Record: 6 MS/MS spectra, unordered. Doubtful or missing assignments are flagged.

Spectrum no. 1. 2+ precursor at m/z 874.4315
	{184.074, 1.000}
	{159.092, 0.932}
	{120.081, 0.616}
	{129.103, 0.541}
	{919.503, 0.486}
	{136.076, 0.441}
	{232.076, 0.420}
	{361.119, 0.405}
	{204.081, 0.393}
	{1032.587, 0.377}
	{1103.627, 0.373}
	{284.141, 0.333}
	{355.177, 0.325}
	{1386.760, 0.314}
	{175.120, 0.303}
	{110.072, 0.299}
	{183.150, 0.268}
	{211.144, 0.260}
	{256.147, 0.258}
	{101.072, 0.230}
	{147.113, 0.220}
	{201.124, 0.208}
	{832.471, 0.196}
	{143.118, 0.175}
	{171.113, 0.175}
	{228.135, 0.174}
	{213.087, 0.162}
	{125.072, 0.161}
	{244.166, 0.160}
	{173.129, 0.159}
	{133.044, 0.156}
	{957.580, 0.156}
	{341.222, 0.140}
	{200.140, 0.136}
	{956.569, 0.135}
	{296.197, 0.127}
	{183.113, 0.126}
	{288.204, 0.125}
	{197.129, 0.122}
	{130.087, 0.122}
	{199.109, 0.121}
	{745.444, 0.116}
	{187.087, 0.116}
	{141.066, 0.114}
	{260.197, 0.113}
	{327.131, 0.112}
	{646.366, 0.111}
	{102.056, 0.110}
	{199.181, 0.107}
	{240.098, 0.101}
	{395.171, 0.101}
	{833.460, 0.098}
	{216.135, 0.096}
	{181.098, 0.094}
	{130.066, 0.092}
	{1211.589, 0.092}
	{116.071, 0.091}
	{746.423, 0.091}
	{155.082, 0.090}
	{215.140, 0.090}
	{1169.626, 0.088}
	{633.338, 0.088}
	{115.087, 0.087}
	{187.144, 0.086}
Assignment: C[+57.0215]AEPWALSSVTAWIR as its M+1 isotope
P(correct): 99%
Mods: carbamidomethylation on C1
Protein match: Rho guanyl nucleotide exchange factor (rgf3, V5IQ08)
Position in protein: 757-771
Observed mass: 1746.848 Da (M+1 peak)
Order taken from the database: C1-A2, P4-W5, T11-W13
Fragment annotation:
	{184.074, 1.000} <none>
	{159.092, 0.932} <imm(W)>
	{120.081, 0.616} <none>
	{129.103, 0.541} <none>
	{919.503, 0.486} <y8>
	{136.076, 0.441} <none>
	{232.076, 0.420} <b2>
	{361.119, 0.405} <b3>
	{204.081, 0.393} <a2>
	{1032.587, 0.377} <y9>
	{1103.627, 0.373} <y10>
	{284.141, 0.333} <none>
	{355.177, 0.325} <PWA internal>
	{1386.760, 0.314} <y12>
	{175.120, 0.303} <y1>
	{110.072, 0.299} <none>
	{183.150, 0.268} <none>
	{211.144, 0.260} <none>
	{256.147, 0.258} <none>
	{101.072, 0.230} <none>
	{147.113, 0.220} <none>
	{201.124, 0.208} <none>
	{832.471, 0.196} <y7>
	{143.118, 0.175} <none>
	{171.113, 0.175} <none>
	{228.135, 0.174} <none>
	{213.087, 0.162} <none>
	{125.072, 0.161} <none>
	{244.166, 0.160} <none>
	{173.129, 0.159} <none>
	{133.044, 0.156} <a1>
	{957.580, 0.156} <none>
	{341.222, 0.140} <none>
	{200.140, 0.136} <none>
	{956.569, 0.135} <none>
	{296.197, 0.127} <none>
	{183.113, 0.126} <none>
	{288.204, 0.125} <y2>
	{197.129, 0.122} <none>
	{130.087, 0.122} <none>
	{199.109, 0.121} <none>
	{745.444, 0.116} <y6>
	{187.087, 0.116} <none>
	{141.066, 0.114} <none>
	{260.197, 0.113} <none>
	{327.131, 0.112} <none>
	{646.366, 0.111} <y5>
	{102.056, 0.110} <imm(E)>
	{199.181, 0.107} <none>
	{240.098, 0.101} <none>
	{395.171, 0.101} <none>
	{833.460, 0.098} <none>
	{216.135, 0.096} <none>
	{181.098, 0.094} <none>
	{130.066, 0.092} <none>
	{1211.589, 0.092} <none>
	{116.071, 0.091} <none>
	{746.423, 0.091} <none>
	{155.082, 0.090} <none>
	{215.140, 0.090} <none>
	{1169.626, 0.088} <none>
	{633.338, 0.088} <none>
	{115.087, 0.087} <none>
	{187.144, 0.086} <none>

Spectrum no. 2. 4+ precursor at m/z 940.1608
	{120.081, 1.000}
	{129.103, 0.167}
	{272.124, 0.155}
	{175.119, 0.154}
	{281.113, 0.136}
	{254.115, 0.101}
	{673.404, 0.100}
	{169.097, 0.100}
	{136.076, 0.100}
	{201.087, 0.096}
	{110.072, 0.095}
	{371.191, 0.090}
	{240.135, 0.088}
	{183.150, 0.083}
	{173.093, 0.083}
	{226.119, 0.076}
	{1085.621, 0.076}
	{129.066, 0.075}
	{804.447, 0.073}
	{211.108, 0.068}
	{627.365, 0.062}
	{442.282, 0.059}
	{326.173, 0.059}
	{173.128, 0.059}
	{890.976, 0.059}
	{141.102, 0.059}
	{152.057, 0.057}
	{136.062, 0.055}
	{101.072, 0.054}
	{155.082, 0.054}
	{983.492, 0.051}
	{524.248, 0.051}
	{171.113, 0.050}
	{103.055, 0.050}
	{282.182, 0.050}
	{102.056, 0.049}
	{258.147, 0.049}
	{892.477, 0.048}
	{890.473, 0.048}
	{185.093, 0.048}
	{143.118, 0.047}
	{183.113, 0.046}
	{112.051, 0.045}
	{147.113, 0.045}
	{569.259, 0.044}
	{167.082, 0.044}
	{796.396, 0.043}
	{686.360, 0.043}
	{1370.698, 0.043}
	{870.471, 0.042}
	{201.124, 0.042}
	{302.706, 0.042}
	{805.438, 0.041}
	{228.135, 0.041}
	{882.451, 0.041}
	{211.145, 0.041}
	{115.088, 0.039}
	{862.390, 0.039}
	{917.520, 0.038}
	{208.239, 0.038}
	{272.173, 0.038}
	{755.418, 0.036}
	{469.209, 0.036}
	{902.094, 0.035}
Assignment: S[+79.9663]TTVVSEGNPLDESMS[+79.9663]PTAHANPYFAHQGQPGLR as its M+2 isotope
P(correct): 25%
Other possibilities: STTVVS[+79.9663]EGNPLDESMS[+79.9663]PTAHANPYFAHQGQPGLR as its M+2 isotope (15%); ST[+79.9663]TVVSEGNPLDESMS[+79.9663]PTAHANPYFAHQGQPGLR as its M+2 isotope (10%); STTVVSEGNPLDES[+79.9663]MS[+79.9663]PTAHANPYFAHQGQPGLR as its M+2 isotope (5%); anything else (45%)
Observed mass: 3756.614 Da (M+2 peak)
Fragment annotation, taking the likeliest candidate:
	{120.081, 1.000} <imm(F)>
	{129.103, 0.167} <none>
	{272.124, 0.155} <b3-H3PO4>
	{175.119, 0.154} <y1>
	{281.113, 0.136} <none>
	{254.115, 0.101} <none>
	{673.404, 0.100} <none>
	{169.097, 0.100} <none>
	{136.076, 0.100} <imm(Y)>
	{201.087, 0.096} <none>
	{110.072, 0.095} <imm(H)>
	{371.191, 0.090} <b4-H3PO4>
	{240.135, 0.088} <none>
	{183.150, 0.083} <none>
	{173.093, 0.083} <none>
	{226.119, 0.076} <none>
	{1085.621, 0.076} <none>
	{129.066, 0.075} <none>
	{804.447, 0.073} <none>
	{211.108, 0.068} <none>
	{627.365, 0.062} <y6>
	{442.282, 0.059} <y4>
	{326.173, 0.059} <PLD internal>
	{173.128, 0.059} <none>
	{890.976, 0.059} <none>
	{141.102, 0.059} <none>
	{152.057, 0.057} <none>
	{136.062, 0.055} <none>
	{101.072, 0.054} <imm(Q)>
	{155.082, 0.054} <none>
	{983.492, 0.051} <none>
	{524.248, 0.051} <none>
	{171.113, 0.050} <none>
	{103.055, 0.050} <none>
	{282.182, 0.050} <none>
	{102.056, 0.049} <imm(E)>
	{258.147, 0.049} <none>
	{892.477, 0.048} <y8>
	{890.473, 0.048} <none>
	{185.093, 0.048} <none>
	{143.118, 0.047} <none>
	{183.113, 0.046} <none>
	{112.051, 0.045} <none>
	{147.113, 0.045} <none>
	{569.259, 0.044} <none>
	{167.082, 0.044} <none>
	{796.396, 0.043} <none>
	{686.360, 0.043} <none>
	{1370.698, 0.043} <y12>
	{870.471, 0.042} <none>
	{201.124, 0.042} <none>
	{302.706, 0.042} <none>
	{805.438, 0.041} <none>
	{228.135, 0.041} <none>
	{882.451, 0.041} <y16^2>
	{211.145, 0.041} <none>
	{115.088, 0.039} <none>
	{862.390, 0.039} <none>
	{917.520, 0.038} <none>
	{208.239, 0.038} <none>
	{272.173, 0.038} <none>
	{755.418, 0.036} <y7>
	{469.209, 0.036} <none>
	{902.094, 0.035} <none>

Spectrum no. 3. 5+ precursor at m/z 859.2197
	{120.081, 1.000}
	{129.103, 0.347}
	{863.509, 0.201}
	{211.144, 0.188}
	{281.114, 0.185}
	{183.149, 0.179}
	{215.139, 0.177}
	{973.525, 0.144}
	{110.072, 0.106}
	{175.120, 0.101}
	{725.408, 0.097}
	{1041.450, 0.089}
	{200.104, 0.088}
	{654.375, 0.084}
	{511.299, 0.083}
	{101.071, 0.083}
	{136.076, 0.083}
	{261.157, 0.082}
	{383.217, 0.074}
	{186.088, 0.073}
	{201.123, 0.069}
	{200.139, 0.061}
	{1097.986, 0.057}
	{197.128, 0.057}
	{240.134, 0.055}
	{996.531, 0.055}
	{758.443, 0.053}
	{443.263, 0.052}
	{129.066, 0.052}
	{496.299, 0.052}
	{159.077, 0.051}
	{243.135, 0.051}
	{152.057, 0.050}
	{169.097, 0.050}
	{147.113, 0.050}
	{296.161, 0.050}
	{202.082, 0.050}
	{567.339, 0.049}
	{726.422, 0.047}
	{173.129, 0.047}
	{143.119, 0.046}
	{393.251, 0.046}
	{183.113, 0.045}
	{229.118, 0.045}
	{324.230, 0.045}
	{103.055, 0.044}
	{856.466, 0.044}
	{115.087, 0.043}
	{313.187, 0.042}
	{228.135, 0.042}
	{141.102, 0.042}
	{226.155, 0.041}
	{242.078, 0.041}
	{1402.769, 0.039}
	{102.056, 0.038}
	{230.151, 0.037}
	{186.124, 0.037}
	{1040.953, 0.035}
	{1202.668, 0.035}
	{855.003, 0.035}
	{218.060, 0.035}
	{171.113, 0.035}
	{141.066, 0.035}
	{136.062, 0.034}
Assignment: LDGKFDDNAS[+79.9663]VDSGFASANSSTANLPLISLTKPHLDHLNK as its M+2 isotope
P(correct): 10%
Other possibilities: LDGKFDDNASVDSGFAS[+79.9663]ANSSTANLPLISLTKPHLDHLNK as its M+2 isotope (10%); LDGKFDDNASVDS[+79.9663]GFASANSSTANLPLISLTKPHLDHLNK as its M+2 isotope (10%); LDGKFDDNASVDSGFASANS[+79.9663]STANLPLISLTKPHLDHLNK as its M+2 isotope (10%); anything else (60%)
Observed mass: 4291.062 Da (M+2 peak)
Fragment annotation, taking the likeliest candidate:
	{120.081, 1.000} <imm(F)>
	{129.103, 0.347} <y1-H2O>
	{863.509, 0.201} <y15^2>
	{211.144, 0.188} <none>
	{281.114, 0.185} <none>
	{183.149, 0.179} <none>
	{215.139, 0.177} <none>
	{973.525, 0.144} <y8>
	{110.072, 0.106} <imm(H)>
	{175.120, 0.101} <none>
	{725.408, 0.097} <none>
	{1041.450, 0.089} <none>
	{200.104, 0.088} <none>
	{654.375, 0.084} <none>
	{511.299, 0.083} <y4>
	{101.071, 0.083} <none>
	{136.076, 0.083} <none>
	{261.157, 0.082} <y2>
	{383.217, 0.074} <none>
	{186.088, 0.073} <none>
	{201.123, 0.069} <a2>
	{200.139, 0.061} <none>
	{1097.986, 0.057} <none>
	{197.128, 0.057} <none>
	{240.134, 0.055} <none>
	{996.531, 0.055} <none>
	{758.443, 0.053} <y13^2>
	{443.263, 0.052} <none>
	{129.066, 0.052} <none>
	{496.299, 0.052} <none>
	{159.077, 0.051} <none>
	{243.135, 0.051} <none>
	{152.057, 0.050} <none>
	{169.097, 0.050} <none>
	{147.113, 0.050} <y1>
	{296.161, 0.050} <none>
	{202.082, 0.050} <none>
	{567.339, 0.049} <none>
	{726.422, 0.047} <none>
	{173.129, 0.047} <none>
	{143.119, 0.046} <none>
	{393.251, 0.046} <none>
	{183.113, 0.045} <none>
	{229.118, 0.045} <b2>
	{324.230, 0.045} <LPL internal>
	{103.055, 0.044} <none>
	{856.466, 0.044} <none>
	{115.087, 0.043} <none>
	{313.187, 0.042} <none>
	{228.135, 0.042} <none>
	{141.102, 0.042} <none>
	{226.155, 0.041} <none>
	{242.078, 0.041} <none>
	{1402.769, 0.039} <y12>
	{102.056, 0.038} <none>
	{230.151, 0.037} <none>
	{186.124, 0.037} <none>
	{1040.953, 0.035} <none>
	{1202.668, 0.035} <y10>
	{855.003, 0.035} <y15-NH3^2>
	{218.060, 0.035} <none>
	{171.113, 0.035} <none>
	{141.066, 0.035} <none>
	{136.062, 0.034} <none>

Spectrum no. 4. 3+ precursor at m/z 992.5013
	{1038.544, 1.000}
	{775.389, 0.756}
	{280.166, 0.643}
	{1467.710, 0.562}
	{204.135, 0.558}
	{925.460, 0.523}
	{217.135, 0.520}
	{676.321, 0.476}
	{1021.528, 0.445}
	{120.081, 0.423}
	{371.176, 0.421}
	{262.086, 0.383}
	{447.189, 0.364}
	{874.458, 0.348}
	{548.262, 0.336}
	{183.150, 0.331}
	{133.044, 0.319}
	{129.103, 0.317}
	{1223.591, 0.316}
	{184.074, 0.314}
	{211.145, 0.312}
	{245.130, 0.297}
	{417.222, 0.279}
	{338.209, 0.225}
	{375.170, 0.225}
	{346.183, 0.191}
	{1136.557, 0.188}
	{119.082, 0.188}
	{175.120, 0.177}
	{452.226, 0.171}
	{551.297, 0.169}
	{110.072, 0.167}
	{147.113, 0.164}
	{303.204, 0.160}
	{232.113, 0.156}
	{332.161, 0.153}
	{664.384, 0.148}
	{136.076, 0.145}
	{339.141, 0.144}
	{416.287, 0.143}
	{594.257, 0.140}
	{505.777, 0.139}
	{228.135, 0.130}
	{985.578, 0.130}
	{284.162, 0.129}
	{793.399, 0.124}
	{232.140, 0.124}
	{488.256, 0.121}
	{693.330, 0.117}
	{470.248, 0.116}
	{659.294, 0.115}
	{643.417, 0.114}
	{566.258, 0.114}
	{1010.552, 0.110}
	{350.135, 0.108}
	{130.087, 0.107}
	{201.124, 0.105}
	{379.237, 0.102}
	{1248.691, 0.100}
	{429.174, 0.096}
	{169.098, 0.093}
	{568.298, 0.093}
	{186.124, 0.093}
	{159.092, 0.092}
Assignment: TC[+57.0215]ILVSHNIPLC[+57.0215]VPFSDFVVQMANGR as its M+1 isotope
P(correct): 99%
Mods: carbamidomethylation on C2 and carbamidomethylation on C12
Protein match: ATP-dependent bile acid permease (NCU03591, Q7S770)
Position in protein: 898-923
Observed mass: 2974.482 Da (M+1 peak)
Order taken from the database: T1-C2, V5-N8, C12-V13, P14-F15
Fragment annotation:
	{1038.544, 1.000} <b9>
	{775.389, 0.756} <y7>
	{280.166, 0.643} <none>
	{1467.710, 0.562} <y13>
	{204.135, 0.558} <none>
	{925.460, 0.523} <b8>
	{217.135, 0.520} <PF-CO internal>
	{676.321, 0.476} <y6>
	{1021.528, 0.445} <y9>
	{120.081, 0.423} <imm(F)>
	{371.176, 0.421} <PLC[+57.0215] internal>
	{262.086, 0.383} <b2>
	{447.189, 0.364} <PFSD internal>
	{874.458, 0.348} <y8>
	{548.262, 0.336} <y5>
	{183.150, 0.331} <IP-CO internal>
	{133.044, 0.319} <imm(C(cam))>
	{129.103, 0.317} <none>
	{1223.591, 0.316} <y11>
	{184.074, 0.314} <none>
	{211.145, 0.312} <IP internal>
	{245.130, 0.297} <PF internal>
	{417.222, 0.279} <y4>
	{338.209, 0.225} <none>
	{375.170, 0.225} <b3>
	{346.183, 0.191} <y3>
	{1136.557, 0.188} <y10>
	{119.082, 0.188} <none>
	{175.120, 0.177} <y1>
	{452.226, 0.171} <SHNI internal>
	{551.297, 0.169} <none>
	{110.072, 0.167} <imm(H)>
	{147.113, 0.164} <none>
	{303.204, 0.160} <none>
	{232.113, 0.156} <none>
	{332.161, 0.153} <PFS internal>
	{664.384, 0.148} <none>
	{136.076, 0.145} <none>
	{339.141, 0.144} <SHN internal>
	{416.287, 0.143} <none>
	{594.257, 0.140} <PFSDF internal>
	{505.777, 0.139} <none>
	{228.135, 0.130} <NI internal>
	{985.578, 0.130} <none>
	{284.162, 0.129} <none>
	{793.399, 0.124} <b7-H2O>
	{232.140, 0.124} <y2>
	{488.256, 0.121} <b4>
	{693.330, 0.117} <PFSDFV internal>
	{470.248, 0.116} <b4-H2O>
	{659.294, 0.115} <y6-NH3>
	{643.417, 0.114} <none>
	{566.258, 0.114} <none>
	{1010.552, 0.110} <a9>
	{350.135, 0.108} <FSD internal>
	{130.087, 0.107} <none>
	{201.124, 0.105} <none>
	{379.237, 0.102} <none>
	{1248.691, 0.100} <b11>
	{429.174, 0.096} <none>
	{169.098, 0.093} <none>
	{568.298, 0.093} <b10^2>
	{186.124, 0.093} <none>
	{159.092, 0.092} <none>

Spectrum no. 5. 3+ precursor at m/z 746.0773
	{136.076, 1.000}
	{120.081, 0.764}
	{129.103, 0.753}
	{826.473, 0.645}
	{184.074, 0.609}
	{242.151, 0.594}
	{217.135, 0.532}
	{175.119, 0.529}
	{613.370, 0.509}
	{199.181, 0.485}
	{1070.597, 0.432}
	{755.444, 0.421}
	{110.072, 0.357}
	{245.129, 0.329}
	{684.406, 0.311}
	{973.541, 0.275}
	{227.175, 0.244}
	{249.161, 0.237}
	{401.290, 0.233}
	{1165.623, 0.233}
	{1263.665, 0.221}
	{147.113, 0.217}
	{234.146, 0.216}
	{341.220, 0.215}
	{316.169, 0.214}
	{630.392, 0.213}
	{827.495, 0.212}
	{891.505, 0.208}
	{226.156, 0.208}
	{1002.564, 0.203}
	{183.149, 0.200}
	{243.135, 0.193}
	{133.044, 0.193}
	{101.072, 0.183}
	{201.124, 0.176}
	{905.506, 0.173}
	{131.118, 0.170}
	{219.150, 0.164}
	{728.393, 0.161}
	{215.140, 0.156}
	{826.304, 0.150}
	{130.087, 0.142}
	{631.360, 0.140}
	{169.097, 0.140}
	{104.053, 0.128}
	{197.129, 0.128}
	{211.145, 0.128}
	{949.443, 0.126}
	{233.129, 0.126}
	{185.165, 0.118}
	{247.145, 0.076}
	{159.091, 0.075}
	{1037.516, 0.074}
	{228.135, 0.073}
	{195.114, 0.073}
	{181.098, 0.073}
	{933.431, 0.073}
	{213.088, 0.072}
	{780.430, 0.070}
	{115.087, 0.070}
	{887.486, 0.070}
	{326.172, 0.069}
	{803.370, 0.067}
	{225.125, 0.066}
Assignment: KPPPPLTSSPYPFAAAPDIIR as its M+1 isotope
P(correct): 99%
Mods: none
Protein match: RING-type E3 ubiquitin transferase (pex10, Q7SDX8)
Position in protein: 8-28
Observed mass: 2235.210 Da (M+1 peak)
Order taken from the database: K1-P2, P3-L6, T7-S9, P17-D18
Fragment annotation:
	{136.076, 1.000} <imm(Y)>
	{120.081, 0.764} <imm(F)>
	{129.103, 0.753} <none>
	{826.473, 0.645} <y8>
	{184.074, 0.609} <none>
	{242.151, 0.594} <none>
	{217.135, 0.532} <none>
	{175.119, 0.529} <y1>
	{613.370, 0.509} <y5>
	{199.181, 0.485} <none>
	{1070.597, 0.432} <y10>
	{755.444, 0.421} <y7>
	{110.072, 0.357} <none>
	{245.129, 0.329} <none>
	{684.406, 0.311} <y6>
	{973.541, 0.275} <y9>
	{227.175, 0.244} <none>
	{249.161, 0.237} <none>
	{401.290, 0.233} <y3>
	{1165.623, 0.233} <b11>
	{1263.665, 0.221} <none>
	{147.113, 0.217} <none>
	{234.146, 0.216} <none>
	{341.220, 0.215} <none>
	{316.169, 0.214} <none>
	{630.392, 0.213} <b6>
	{827.495, 0.212} <none>
	{891.505, 0.208} <none>
	{226.156, 0.208} <b2>
	{1002.564, 0.203} <b10>
	{183.149, 0.200} <none>
	{243.135, 0.193} <none>
	{133.044, 0.193} <none>
	{101.072, 0.183} <none>
	{201.124, 0.176} <none>
	{905.506, 0.173} <b9>
	{131.118, 0.170} <none>
	{219.150, 0.164} <none>
	{728.393, 0.161} <none>
	{215.140, 0.156} <none>
	{826.304, 0.150} <none>
	{130.087, 0.142} <none>
	{631.360, 0.140} <none>
	{169.097, 0.140} <none>
	{104.053, 0.128} <none>
	{197.129, 0.128} <none>
	{211.145, 0.128} <none>
	{949.443, 0.126} <none>
	{233.129, 0.126} <none>
	{185.165, 0.118} <none>
	{247.145, 0.076} <none>
	{159.091, 0.075} <none>
	{1037.516, 0.074} <none>
	{228.135, 0.073} <none>
	{195.114, 0.073} <none>
	{181.098, 0.073} <none>
	{933.431, 0.073} <none>
	{213.088, 0.072} <none>
	{780.430, 0.070} <none>
	{115.087, 0.070} <none>
	{887.486, 0.070} <b9-H2O>
	{326.172, 0.069} <PDI internal>
	{803.370, 0.067} <none>
	{225.125, 0.066} <none>

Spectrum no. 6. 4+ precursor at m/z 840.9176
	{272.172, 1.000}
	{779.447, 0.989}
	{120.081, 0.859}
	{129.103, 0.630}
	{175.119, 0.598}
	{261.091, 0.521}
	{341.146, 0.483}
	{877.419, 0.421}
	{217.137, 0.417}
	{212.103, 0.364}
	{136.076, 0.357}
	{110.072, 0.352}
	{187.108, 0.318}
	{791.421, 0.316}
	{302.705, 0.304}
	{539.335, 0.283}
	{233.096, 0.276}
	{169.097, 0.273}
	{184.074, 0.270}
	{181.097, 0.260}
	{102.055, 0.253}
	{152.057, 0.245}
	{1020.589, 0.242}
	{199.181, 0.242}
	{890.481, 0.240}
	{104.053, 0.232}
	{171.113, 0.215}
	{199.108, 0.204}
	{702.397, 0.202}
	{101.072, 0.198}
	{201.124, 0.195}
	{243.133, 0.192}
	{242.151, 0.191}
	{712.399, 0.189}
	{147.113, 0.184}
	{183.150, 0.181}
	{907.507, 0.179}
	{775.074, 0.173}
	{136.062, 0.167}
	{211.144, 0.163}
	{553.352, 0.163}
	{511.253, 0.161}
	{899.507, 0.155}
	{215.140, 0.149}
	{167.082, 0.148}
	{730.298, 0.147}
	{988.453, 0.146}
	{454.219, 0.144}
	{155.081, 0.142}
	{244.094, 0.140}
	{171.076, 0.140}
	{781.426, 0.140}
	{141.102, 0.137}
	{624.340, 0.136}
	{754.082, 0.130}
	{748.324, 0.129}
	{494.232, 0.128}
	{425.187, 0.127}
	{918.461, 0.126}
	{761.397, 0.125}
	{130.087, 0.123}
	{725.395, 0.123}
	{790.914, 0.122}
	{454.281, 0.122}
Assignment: MEIDTSAPTILESTEPNELGIIQPEVIS[+79.9663]PR as its M+1 isotope
P(correct): 85%
Other possibilities: anything else (15%)
Mods: phosphorylation on S28
Protein match: Histone acetyltransferase (hat-6, Q7S627)
Position in protein: 915-944
Observed mass: 3359.641 Da (M+1 peak)
Order taken from the database: M1-E2, I3-A7, P8-Q23, P24-S28
Fragment annotation:
	{272.172, 1.000} <y2>
	{779.447, 0.989} <y7-H3PO4>
	{120.081, 0.859} <none>
	{129.103, 0.630} <none>
	{175.119, 0.598} <y1>
	{261.091, 0.521} <b2>
	{341.146, 0.483} <EPN internal>
	{877.419, 0.421} <y7>
	{217.137, 0.417} <none>
	{212.103, 0.364} <none>
	{136.076, 0.357} <none>
	{110.072, 0.352} <none>
	{187.108, 0.318} <none>
	{791.421, 0.316} <none>
	{302.705, 0.304} <none>
	{539.335, 0.283} <none>
	{233.096, 0.276} <a2>
	{169.097, 0.273} <none>
	{184.074, 0.270} <none>
	{181.097, 0.260} <none>
	{102.055, 0.253} <imm(E)>
	{152.057, 0.245} <none>
	{1020.589, 0.242} <y9-H3PO4>
	{199.181, 0.242} <none>
	{890.481, 0.240} <none>
	{104.053, 0.232} <imm(M)>
	{171.113, 0.215} <none>
	{199.108, 0.204} <none>
	{702.397, 0.202} <none>
	{101.072, 0.198} <imm(Q)>
	{201.124, 0.195} <none>
	{243.133, 0.192} <none>
	{242.151, 0.191} <none>
	{712.399, 0.189} <none>
	{147.113, 0.184} <none>
	{183.150, 0.181} <none>
	{907.507, 0.179} <y8-H3PO4>
	{775.074, 0.173} <none>
	{136.062, 0.167} <none>
	{211.144, 0.163} <none>
	{553.352, 0.163} <y5-H3PO4>
	{511.253, 0.161} <PNELG internal>
	{899.507, 0.155} <none>
	{215.140, 0.149} <none>
	{167.082, 0.148} <none>
	{730.298, 0.147} <none>
	{988.453, 0.146} <y8-NH3>
	{454.219, 0.144} <none>
	{155.081, 0.142} <none>
	{244.094, 0.140} <none>
	{171.076, 0.140} <none>
	{781.426, 0.140} <none>
	{141.102, 0.137} <none>
	{624.340, 0.136} <PNELGI internal>
	{754.082, 0.130} <none>
	{748.324, 0.129} <b7>
	{494.232, 0.128} <y8-H2O^2>
	{425.187, 0.127} <none>
	{918.461, 0.126} <none>
	{761.397, 0.125} <none>
	{130.087, 0.123} <none>
	{725.395, 0.123} <none>
	{790.914, 0.122} <none>
	{454.281, 0.122} <y4-H3PO4>

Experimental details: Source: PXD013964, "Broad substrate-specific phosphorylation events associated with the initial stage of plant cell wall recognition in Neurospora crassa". Species sampled: Neurospora crassa. The peptides come from proteins digested with trypsin. The peptides were measured on Q Exactive.